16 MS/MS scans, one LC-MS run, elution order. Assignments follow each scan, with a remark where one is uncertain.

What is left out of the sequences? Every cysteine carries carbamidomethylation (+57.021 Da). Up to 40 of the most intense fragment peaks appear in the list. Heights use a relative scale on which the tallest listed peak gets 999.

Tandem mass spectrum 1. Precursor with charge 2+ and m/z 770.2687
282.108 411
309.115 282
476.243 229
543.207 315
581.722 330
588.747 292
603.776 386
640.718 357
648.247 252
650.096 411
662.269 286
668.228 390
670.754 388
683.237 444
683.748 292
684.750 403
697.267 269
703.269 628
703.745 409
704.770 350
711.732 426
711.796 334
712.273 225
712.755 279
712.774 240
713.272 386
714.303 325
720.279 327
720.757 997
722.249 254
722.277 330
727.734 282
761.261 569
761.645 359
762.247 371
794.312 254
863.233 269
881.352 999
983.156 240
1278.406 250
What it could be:
#1 SSST(+79.97)SESGDSDNMR (confidence 40%)
#2 SSSTS(+79.97)ESGDSDNMR (confidence 35%)
#3 SSS(+79.97)TSESGDSDNMR (confidence 10%)
Too few site-determining ions to place the modification firmly.
Measured neutral mass: 1538.523 Da
Matched peaks under the best match: 881.352 = y8+; 761.261 = precursor-H2O++; 683.237 = y12++; 794.312 = y7+; 648.247 = b7-H3PO4+; 1278.406 = y11+

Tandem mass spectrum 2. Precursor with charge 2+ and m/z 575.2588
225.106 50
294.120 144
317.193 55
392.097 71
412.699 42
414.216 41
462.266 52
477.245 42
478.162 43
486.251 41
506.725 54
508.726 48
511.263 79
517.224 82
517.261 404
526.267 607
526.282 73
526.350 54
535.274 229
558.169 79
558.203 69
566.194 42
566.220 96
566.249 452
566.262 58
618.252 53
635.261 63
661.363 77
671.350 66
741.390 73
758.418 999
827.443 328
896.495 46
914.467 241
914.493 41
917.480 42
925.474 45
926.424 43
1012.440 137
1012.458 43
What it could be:
#1 HSS(+79.97)PSGTVAAR (confidence 98%)
Matched intensity: 63%
Measured neutral mass: 1148.503 Da
Order not fixed by the main ion series: S2-S3, S5-V8, A9-R11
Matched peaks: 758.418 = y8+; 526.267 = precursor-H3PO4++; 566.249 = precursor-H2O++; 827.443 = y9-H3PO4+; 914.467 = y10-H3PO4+; 294.120 = b3-H3PO4+; 1012.440 = y10+; 558.169 = b5-H2O+; 661.363 = y7+; 741.390 = y8-NH3+; 392.097 = b3+; 317.193 = y3+; 506.725 = y10++

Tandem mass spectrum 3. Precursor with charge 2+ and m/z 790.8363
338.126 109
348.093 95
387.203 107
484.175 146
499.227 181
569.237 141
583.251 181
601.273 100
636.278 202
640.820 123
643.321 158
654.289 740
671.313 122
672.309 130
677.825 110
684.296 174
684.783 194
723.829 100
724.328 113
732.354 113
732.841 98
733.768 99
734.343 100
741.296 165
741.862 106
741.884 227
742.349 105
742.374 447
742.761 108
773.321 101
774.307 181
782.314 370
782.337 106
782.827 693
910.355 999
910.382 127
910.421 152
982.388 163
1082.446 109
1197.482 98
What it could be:
#1 VNNGNTAPEDSS(+79.97)PAK (confidence 65%)
#2 VNNGNTAPEDS(+79.97)SPAK (confidence 25%)
Too few site-determining ions to place the modification firmly.
Measured neutral mass: 1579.658 Da
Matched peaks under the best match: 910.355 = y8+; 654.289 = b7-NH3+; 782.314 = precursor-NH3++; 499.227 = b5+; 583.251 = b6-NH3+; 741.296 = y14++; 643.321 = a7+; 569.237 = y5+; 671.313 = b7+; 1082.446 = y10+

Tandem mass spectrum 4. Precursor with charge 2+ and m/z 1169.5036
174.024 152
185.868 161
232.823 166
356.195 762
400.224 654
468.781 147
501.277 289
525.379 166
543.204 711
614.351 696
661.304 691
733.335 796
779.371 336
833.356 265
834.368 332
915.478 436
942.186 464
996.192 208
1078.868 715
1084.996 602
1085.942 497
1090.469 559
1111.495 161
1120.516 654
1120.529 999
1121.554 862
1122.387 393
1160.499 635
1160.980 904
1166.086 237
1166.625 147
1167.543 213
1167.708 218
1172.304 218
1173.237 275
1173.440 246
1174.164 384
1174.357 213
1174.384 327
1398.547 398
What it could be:
#1 VQQSSESSTSSPS(+79.97)QHEATPGAR (confidence 25%)
#2 VQQSSESSTSS(+79.97)PSQHEATPGAR (confidence 15%)
#3 VQQSSESSTS(+79.97)SPSQHEATPGAR (confidence 5%)
#4 VQQSSESSTSSPSQHEAT(+79.97)PGAR (confidence 5%)
Too few site-determining ions to place the modification firmly.
Measured neutral mass: 2336.993 Da
Matched peaks under the best match: 1160.980 = precursor-NH3++; 356.195 = b3+; 400.224 = y4+; 1120.516 = precursor-H3PO4++; 1160.499 = precursor-H2O++; 1090.469 = b11-H2O+; 501.277 = y5+; 833.356 = b8+

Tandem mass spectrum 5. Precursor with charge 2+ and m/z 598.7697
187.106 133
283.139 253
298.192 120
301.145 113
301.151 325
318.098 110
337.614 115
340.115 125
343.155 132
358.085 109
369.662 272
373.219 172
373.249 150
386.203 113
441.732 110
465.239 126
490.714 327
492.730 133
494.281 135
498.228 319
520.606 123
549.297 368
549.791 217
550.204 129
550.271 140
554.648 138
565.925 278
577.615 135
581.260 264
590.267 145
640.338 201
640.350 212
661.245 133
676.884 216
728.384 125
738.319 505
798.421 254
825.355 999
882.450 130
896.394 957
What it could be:
#1 NSVASPTS(+79.97)PTR (confidence 90%)
#2 NSVASPT(+79.97)SPTR (confidence 5%)
Too few site-determining ions to place the modification firmly.
Matched intensity: 51%
Measured neutral mass: 1195.525 Da
Order not fixed by the main ion series: N1-S2, P6-S8, P9-R11
Matched peaks under the best match: 825.355 = y7+; 896.394 = y8+; 738.319 = y6+; 301.151 = b3+; 498.228 = y9++; 369.662 = y6++; 798.421 = y8-H3PO4+; 283.139 = b3-H2O+; 549.791 = precursor-H3PO4++; 640.338 = y6-H3PO4+; 373.219 = y3+; 590.267 = precursor-NH3++

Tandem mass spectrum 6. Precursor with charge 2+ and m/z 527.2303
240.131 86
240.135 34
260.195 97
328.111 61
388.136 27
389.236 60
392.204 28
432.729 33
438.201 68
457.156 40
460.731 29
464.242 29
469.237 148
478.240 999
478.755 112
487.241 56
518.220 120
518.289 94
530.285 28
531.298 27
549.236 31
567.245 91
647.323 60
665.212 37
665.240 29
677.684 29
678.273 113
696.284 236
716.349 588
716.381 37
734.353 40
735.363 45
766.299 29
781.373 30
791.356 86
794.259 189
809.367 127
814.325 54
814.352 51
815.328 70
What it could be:
#1 (-17.03)-QKS(+79.97)EEELK (confidence 99%)
Matched intensity: 69%
Measured neutral mass: 1052.446 Da
Order not fixed by the main ion series: Q1-K2, L7-K8
Matched peaks: 478.240 = precursor-H3PO4++; 716.349 = y6-H3PO4+; 696.284 = b6-H3PO4+; 794.259 = b6+; 809.367 = b7-H3PO4+; 518.220 = precursor-H2O++; 260.195 = y2+; 518.289 = y4+; 567.245 = b5-H3PO4+; 438.201 = b4-H3PO4+; 389.236 = y3+; 647.323 = y5+; 814.325 = y6+; 665.212 = b5+; 240.135 = b2+; 388.136 = internal-EEE

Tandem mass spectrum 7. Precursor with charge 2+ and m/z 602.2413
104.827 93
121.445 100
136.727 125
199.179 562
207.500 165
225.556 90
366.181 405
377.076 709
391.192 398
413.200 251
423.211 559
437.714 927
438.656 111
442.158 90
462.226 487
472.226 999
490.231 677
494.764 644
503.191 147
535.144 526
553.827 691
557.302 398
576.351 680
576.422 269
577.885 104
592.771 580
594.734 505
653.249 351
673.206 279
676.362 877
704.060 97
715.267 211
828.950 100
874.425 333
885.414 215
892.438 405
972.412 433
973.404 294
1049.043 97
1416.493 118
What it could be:
#1 ACS(+79.97)ETLAESR (confidence 90%)
Matched intensity: 26%
Measured neutral mass: 1202.468 Da
Order not fixed by the main ion series: A1-C2, S3-E4, T5-L6, E8-R10
Matched peaks: 437.714 = y8-H3PO4++; 676.362 = y6+; 462.226 = y4+; 972.412 = y8+; 391.192 = y3+; 557.302 = y5-H2O+; 874.425 = y8-H3PO4+

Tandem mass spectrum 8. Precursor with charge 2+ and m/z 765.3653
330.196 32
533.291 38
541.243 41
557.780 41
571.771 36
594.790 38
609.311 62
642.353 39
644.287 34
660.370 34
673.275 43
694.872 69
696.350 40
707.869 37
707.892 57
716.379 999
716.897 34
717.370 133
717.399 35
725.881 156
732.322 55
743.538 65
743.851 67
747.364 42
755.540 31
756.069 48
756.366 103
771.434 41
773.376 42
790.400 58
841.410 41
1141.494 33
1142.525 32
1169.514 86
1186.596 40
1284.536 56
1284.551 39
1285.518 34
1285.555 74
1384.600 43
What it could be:
#1 TLTRTS(+79.97)QETADVK (confidence 40%)
#2 TLT(+79.97)RTSQETADVK (confidence 30%)
#3 TLTRT(+79.97)SQETADVK (confidence 15%)
Too few site-determining ions to place the modification firmly.
Measured neutral mass: 1528.716 Da
Matched peaks under the best match: 716.379 = precursor-H3PO4++; 756.366 = precursor-H2O++; 1169.514 = b10+; 609.311 = y11-H3PO4++; 790.400 = y7+; 773.376 = y7-NH3+; 1284.551 = b11+; 642.353 = b6-H3PO4+; 533.291 = y5+

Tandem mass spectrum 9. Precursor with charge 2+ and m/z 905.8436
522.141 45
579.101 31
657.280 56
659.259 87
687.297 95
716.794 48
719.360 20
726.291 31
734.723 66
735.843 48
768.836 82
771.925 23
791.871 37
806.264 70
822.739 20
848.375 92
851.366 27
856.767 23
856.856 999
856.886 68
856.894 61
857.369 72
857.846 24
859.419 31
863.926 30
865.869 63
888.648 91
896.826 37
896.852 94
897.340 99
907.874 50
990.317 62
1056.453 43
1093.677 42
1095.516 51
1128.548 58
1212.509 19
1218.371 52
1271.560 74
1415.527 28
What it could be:
#1 T(+79.97)PTCQSSTDCSPYAR (confidence 30%)
#2 TPTCQSSTDCS(+79.97)PYAR (confidence 10%)
#3 TPTCQS(+79.97)STDCSPYAR (confidence 10%)
Too few site-determining ions to place the modification firmly.
Measured neutral mass: 1809.673 Da
Matched peaks under the best match: 856.856 = precursor-H3PO4++; 897.340 = precursor-NH3++; 1218.371 = b10+; 522.141 = b4-H2O+; 1056.453 = y9+; 896.826 = precursor-H2O++

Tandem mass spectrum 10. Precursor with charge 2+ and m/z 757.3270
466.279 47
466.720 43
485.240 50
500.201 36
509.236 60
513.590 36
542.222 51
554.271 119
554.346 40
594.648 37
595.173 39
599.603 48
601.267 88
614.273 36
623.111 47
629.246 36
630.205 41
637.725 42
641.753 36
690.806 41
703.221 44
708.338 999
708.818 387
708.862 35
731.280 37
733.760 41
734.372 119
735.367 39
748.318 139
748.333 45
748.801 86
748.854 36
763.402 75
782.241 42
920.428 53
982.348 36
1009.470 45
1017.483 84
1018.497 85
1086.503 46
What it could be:
#1 RAGAES(+79.97)PTMSVDGR (confidence 45%)
#2 RAGAESPTMS(+79.97)VDGR (confidence 10%)
Too few site-determining ions to place the modification firmly.
Measured neutral mass: 1512.639 Da
Matched peaks under the best match: 708.338 = precursor-H3PO4++; 748.318 = precursor-H2O++; 554.271 = b6-H3PO4+; 748.801 = precursor-NH3++; 485.240 = b5+; 748.333 = y7-NH3+; 731.280 = b7-H2O+; 641.753 = b12++

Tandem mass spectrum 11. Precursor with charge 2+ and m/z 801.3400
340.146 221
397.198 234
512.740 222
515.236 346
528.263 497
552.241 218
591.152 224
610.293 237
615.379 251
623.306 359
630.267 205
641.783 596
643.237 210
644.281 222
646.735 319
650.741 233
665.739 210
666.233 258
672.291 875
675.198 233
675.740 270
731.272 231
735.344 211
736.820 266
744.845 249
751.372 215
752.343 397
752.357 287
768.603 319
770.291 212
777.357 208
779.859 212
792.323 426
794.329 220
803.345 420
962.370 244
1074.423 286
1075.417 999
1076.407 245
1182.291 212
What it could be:
#1 EEVGINTETS(+79.97)SAER (confidence 20%)
#2 EEVGINTETSS(+79.97)AER (confidence 15%)
#3 EEVGINTET(+79.97)SSAER (confidence 10%)
#4 EEVGINT(+79.97)ETSSAER (confidence 10%)
Too few site-determining ions to place the modification firmly.
Measured neutral mass: 1600.665 Da
Matched peaks under the best match: 672.291 = y12++; 528.263 = b5+; 792.323 = precursor-H2O++; 752.343 = precursor-H3PO4++; 623.306 = y12-H3PO4++; 1074.423 = y9+; 736.820 = y13++; 340.146 = b3-H2O+

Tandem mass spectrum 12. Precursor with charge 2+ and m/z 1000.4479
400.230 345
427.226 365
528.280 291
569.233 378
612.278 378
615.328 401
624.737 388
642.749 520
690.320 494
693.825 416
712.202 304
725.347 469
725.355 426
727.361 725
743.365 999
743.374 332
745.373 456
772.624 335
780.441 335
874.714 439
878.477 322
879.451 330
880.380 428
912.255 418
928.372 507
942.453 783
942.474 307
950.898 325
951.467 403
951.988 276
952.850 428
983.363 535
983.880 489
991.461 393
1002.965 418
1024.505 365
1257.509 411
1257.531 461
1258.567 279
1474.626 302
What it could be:
#1 LAGGQTSQPTT(+79.97)PLTS(+79.97)PQR (confidence 45%)
#2 LAGGQTSQPT(+79.97)TPLTS(+79.97)PQR (confidence 30%)
#3 LAGGQTSQPTT(+79.97)PLT(+79.97)SPQR (confidence 5%)
Too few site-determining ions to place the modification firmly.
Measured neutral mass: 1998.881 Da
Matched peaks under the best match: 743.365 = b8+; 1257.531 = y10+; 725.355 = b8-H2O+; 951.467 = precursor-H3PO4++; 991.461 = precursor-H2O++; 427.226 = b5+; 1024.505 = b11-H3PO4+; 400.230 = y3+; 780.441 = y7-H3PO4+; 528.280 = b6+

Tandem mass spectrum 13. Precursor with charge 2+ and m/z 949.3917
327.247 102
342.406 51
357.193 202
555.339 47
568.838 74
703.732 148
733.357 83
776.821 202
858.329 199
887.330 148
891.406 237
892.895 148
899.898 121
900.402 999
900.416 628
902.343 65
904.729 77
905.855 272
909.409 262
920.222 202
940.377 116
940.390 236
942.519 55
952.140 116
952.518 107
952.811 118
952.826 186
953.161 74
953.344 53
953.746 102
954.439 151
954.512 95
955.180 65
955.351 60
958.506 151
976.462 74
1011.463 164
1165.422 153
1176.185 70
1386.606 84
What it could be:
#1 RAETFAGYDCTNS(+79.97)PTK (confidence 70%)
#2 RAETFAGYDCT(+79.97)NSPTK (confidence 10%)
#3 RAETFAGYDCTNSPT(+79.97)K (confidence 10%)
Too few site-determining ions to place the modification firmly.
Measured neutral mass: 1896.769 Da
Matched peaks under the best match: 900.402 = precursor-H3PO4++; 940.390 = precursor-H2O++; 357.193 = b3+; 776.821 = b14-H3PO4++; 1011.463 = b9+; 1165.422 = y9+; 887.330 = y7+; 733.357 = b7+

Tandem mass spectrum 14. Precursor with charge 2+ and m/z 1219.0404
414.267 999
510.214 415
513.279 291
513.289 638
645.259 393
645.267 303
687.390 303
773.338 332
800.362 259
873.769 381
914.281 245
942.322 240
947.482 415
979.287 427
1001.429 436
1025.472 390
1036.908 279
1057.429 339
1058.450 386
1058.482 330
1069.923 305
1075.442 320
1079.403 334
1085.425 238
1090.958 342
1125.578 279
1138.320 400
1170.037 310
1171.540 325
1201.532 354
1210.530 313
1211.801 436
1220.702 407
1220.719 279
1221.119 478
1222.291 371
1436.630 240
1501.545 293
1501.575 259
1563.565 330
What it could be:
#1 ACASPSAQVEGSPVAGS(+79.97)DGSQPAVK (confidence 30%)
#2 ACASPSAQVEGSPVAGSDGS(+79.97)QPAVK (confidence 15%)
#3 ACASPSAQVEGS(+79.97)PVAGSDGSQPAVK (confidence 15%)
Too few site-determining ions to place the modification firmly.
Measured neutral mass: 2436.066 Da
Matched peaks under the best match: 414.267 = y4+; 1001.429 = b10+; 1058.450 = b11+; 1210.530 = precursor-NH3++; 1170.037 = precursor-H3PO4++; 645.267 = b7+; 1436.630 = y15+

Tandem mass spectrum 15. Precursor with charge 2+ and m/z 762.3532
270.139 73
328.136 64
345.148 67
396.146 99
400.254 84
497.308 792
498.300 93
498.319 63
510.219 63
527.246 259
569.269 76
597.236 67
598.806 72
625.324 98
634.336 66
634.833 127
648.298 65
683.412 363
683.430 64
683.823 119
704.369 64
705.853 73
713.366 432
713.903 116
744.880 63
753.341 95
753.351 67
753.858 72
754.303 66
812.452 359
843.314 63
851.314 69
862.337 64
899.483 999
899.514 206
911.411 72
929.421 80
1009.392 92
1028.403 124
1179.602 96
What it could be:
#1 SAADS(+79.97)ISESVPVGPK (confidence 90%)
#2 S(+79.97)AADSISESVPVGPK (confidence 10%)
Too few site-determining ions to place the modification firmly.
Matched intensity: 62%
Measured neutral mass: 1522.692 Da
Order not fixed by the main ion series: S1-I6, S9-V10, V12-K15
Matched peaks under the best match: 899.483 = y9+; 497.308 = y5+; 713.366 = precursor-H3PO4++; 683.412 = y7+; 812.452 = y8+; 527.246 = b6-H3PO4+; 1009.392 = b10-H2O+; 400.254 = y4+; 929.421 = b10-H3PO4+; 598.806 = y12-H3PO4++; 753.858 = precursor-H2O++ M+1; 753.351 = precursor-H2O++; 634.336 = y13-H3PO4++

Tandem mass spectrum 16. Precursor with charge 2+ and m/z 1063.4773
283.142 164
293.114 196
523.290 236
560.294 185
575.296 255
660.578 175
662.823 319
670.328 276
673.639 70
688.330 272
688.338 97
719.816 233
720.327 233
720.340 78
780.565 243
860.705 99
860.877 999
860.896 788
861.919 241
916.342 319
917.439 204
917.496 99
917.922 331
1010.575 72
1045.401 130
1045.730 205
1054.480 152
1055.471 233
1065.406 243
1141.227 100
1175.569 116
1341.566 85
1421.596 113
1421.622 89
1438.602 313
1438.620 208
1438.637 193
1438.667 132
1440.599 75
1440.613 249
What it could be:
#1 EYIPGQPPLSQSSDSS(+79.97)PTR (confidence 50%)
#2 EYIPGQPPLSQSSDS(+79.97)SPTR (confidence 15%)
#3 EYIPGQPPLSQSSDSSPT(+79.97)R (confidence 10%)
#4 EYIPGQPPLSQSS(+79.97)DSSPTR (confidence 10%)
Too few site-determining ions to place the modification firmly.
Measured neutral mass: 2124.940 Da
Matched peaks under the best match: 860.877 = y16++; 916.342 = y8+; 688.330 = b6+; 523.290 = internal-PPLSQ; 719.816 = y13++; 1438.620 = y13+; 293.114 = b2+; 283.142 = internal-PGQ; 1054.480 = precursor-H2O++; 1421.596 = y13-NH3+; 1341.566 = y12+

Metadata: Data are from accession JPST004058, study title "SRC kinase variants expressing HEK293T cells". The biological source of the sample is Homo sapiens. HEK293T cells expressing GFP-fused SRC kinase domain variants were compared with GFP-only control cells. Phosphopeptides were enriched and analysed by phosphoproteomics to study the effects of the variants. The sample: strain: HEK293T; material: cell lysate; extract: TiO2 phosphopeptide enrichment; genotype: GFP only (control). Digestion: trypsin.